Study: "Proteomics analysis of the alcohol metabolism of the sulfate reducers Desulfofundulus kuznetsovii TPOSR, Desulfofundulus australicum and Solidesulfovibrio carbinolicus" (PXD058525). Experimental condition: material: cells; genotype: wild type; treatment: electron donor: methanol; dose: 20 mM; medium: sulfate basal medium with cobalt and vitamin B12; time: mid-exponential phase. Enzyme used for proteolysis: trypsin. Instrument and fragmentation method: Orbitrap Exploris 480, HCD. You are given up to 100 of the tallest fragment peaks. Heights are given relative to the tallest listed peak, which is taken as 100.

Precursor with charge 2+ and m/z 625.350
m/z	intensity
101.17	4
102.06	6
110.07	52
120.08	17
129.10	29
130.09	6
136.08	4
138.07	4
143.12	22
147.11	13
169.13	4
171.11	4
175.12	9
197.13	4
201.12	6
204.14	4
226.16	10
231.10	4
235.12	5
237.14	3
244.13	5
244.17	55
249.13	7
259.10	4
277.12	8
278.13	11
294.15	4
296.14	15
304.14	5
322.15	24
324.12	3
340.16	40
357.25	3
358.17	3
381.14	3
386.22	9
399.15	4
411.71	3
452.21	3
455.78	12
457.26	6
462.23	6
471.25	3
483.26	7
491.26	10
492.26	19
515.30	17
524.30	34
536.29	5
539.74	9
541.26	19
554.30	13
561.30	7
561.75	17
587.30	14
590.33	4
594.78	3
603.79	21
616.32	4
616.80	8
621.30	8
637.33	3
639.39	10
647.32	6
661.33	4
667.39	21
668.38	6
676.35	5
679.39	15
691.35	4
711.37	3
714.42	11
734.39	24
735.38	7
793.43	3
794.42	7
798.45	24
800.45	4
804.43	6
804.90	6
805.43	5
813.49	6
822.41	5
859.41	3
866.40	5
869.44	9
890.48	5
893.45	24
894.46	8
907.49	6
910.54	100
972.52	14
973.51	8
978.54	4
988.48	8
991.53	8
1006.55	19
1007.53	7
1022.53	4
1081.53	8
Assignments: 110.07 (immonium H), 129.10 (y(1)-18), 130.09 (y(1)-17), 147.11 (y(1)), 226.16 (y(2)-18), 244.17 (y(2)), 322.15 (b(3)-18), 340.16 (b(3)), 357.25 (y(3)), 358.17 (int. TGQA), 411.71 (b(8)(2+)), 455.78 (y(9)(2+)), 483.26 (int. PVTGQ), 515.30 (y(10)-18(2+)), 524.30 (y(10)(2+)), 536.29 (b(5)), 554.30 (int. PVTGQA), 637.33 (b(6)), 676.35 (b(7)-18), 714.42 (y(7)), 794.42 (a(8)), 813.49 (y(8)), 822.41 (b(8)), 893.45 (b(9)), 910.54 (y(9)), 978.54 (a(10)), 1006.55 (b(10))
Hits:
1. TTHPVTGQALPK, 99%
Elemental formula: C55H92N16O17
Share of listed intensity explained: 47%
Bond coverage: 9 of 11
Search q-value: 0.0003
From protein: Aldehyde ferredoxin oxidoreductase (C3Y92_00790, A0A4V0YQC8)
Protein positions: 231-242
Peptide ends: one end was not made by the enzyme